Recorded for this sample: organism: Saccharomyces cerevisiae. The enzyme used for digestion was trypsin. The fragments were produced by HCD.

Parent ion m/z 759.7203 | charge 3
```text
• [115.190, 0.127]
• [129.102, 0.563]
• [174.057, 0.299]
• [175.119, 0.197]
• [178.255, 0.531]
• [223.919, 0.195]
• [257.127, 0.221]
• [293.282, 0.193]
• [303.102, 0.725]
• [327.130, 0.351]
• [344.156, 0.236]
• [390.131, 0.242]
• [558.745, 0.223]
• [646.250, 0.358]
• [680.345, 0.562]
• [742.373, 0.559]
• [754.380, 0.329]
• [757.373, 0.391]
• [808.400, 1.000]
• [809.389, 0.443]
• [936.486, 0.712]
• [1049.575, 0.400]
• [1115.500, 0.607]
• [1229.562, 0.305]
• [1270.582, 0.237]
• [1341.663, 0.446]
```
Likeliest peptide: STRPTVNEDDLLKQEQFTR (0.90)
Mods: none
Error: -0.3 ppm
Explained intensity: 42%
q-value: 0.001
Order not shown by the fragments: S1-D10, E15-T18
Matched peaks:
- y1+, 175.12
- y5+, 680.35
- y6+, 808.40
- y13-H2O++, 809.39
- y7+, 936.49
- y8+, 1049.58
- b10+, 1115.50
- b12+, 1341.66